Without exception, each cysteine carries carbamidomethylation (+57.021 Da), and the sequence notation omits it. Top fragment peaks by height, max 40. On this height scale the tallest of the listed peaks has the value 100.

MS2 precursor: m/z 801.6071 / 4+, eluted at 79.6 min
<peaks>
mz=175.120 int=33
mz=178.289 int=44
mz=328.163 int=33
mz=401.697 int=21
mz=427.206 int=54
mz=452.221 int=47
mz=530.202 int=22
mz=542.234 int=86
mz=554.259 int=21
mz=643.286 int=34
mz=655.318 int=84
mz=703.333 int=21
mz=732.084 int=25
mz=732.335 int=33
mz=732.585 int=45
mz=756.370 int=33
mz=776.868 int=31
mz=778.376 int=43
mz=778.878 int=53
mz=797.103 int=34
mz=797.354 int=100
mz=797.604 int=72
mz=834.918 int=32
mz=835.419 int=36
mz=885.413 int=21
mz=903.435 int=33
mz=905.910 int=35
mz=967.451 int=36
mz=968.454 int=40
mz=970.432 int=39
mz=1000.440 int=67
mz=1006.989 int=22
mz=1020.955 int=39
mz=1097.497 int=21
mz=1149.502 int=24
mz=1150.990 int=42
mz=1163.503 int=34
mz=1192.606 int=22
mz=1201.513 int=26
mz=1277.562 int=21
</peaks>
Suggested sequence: YDNHLLEDYTEEEFKQMDTFIDHDR, probability 99%
Theoretical neutral mass: 3202.3826 Da
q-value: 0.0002
Observed mass: 3202.399 Da
Peak identities:
parent-NH3^4: 797.35
y4: 542.23
y5: 655.32
parent-NH3^4+i: 797.60
b8: 1000.44
y3: 427.21
y7^2: 452.22
y23^4+2i: 732.59
b18^2: 1150.99
y15^2: 970.43
y16^2: 1020.96
y14^2: 905.91
b5: 643.29
b9: 1163.50
parent-H2O^4: 797.10
b6: 756.37
y5^2: 328.16
y23^4+i: 732.34
y1: 175.12
y7: 903.44
y12^2: 776.87
b19^2: 1201.51
y23^4: 732.08
y9: 1149.50
b4: 530.20
y10: 1277.56
b7: 885.41
y11^2: 703.33
y6^2: 401.70

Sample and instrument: organism=Escherichia coli. Conditions of this sample: fraction: peptide SEC fraction 8. The protease here was trypsin. These are HCD spectra acquired on Orbitrap Fusion Lumos.